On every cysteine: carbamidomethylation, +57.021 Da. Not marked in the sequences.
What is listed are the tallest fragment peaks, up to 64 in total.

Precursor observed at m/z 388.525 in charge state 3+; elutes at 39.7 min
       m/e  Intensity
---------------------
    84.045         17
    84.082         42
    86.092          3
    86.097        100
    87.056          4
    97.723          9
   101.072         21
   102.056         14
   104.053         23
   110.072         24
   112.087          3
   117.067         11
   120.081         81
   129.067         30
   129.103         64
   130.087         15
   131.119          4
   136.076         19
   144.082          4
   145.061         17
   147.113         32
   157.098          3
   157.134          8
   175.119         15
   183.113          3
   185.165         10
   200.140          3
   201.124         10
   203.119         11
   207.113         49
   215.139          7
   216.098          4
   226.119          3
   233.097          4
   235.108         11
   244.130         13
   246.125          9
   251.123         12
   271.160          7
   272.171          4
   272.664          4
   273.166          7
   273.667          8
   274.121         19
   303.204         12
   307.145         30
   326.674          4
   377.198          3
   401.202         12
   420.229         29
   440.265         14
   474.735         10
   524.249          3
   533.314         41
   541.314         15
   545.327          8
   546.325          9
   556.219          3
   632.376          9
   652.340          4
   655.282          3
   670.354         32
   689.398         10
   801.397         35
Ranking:
1. AGSFMETHGVK (99%)
Molecular formula: C50H78N14O16S
Theoretical neutral mass: 1162.5441 Da
Share of listed intensity explained: 49%
Cleavages seen: 8 of 10
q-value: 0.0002
From protein: thioredoxin-disulfide reductase (NADPH) (NEMVEDRAFT_v1g188544, A7SDH7)
Protein positions: 333-343
Organism: Nematostella vectensis
Observed mass: 1162.553 Da
Residues the ladder does not order: A1-G2, G9-V10
Interpreted peaks:
147.113  y1
303.204  y3
440.265  y4
541.314  y5
271.160  y5²⁺
670.354  y6
801.397  y7
401.202  y7²⁺
474.735  y8²⁺
129.067  b2
216.098  b3
129.103  y1-H2O
130.087  y1-NH3
652.340  y6-H2O
326.674  y6-H2O²⁺
101.072  a2
84.045  immonium E-H2O
84.082  immonium K-NH3
102.056  immonium E
104.053  immonium M
110.072  immonium H
120.081  immonium F

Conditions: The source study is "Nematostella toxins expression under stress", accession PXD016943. organism=Nematostella vectensis. Recorded for this sample: material: whole polyps (3 females pooled); strain: North Carolina population; treatment: control (20 °C, normal conditions). The proteins underwent trypsin digestion. Fragmentation was carried out by HCD, with Q Exactive as the instrument.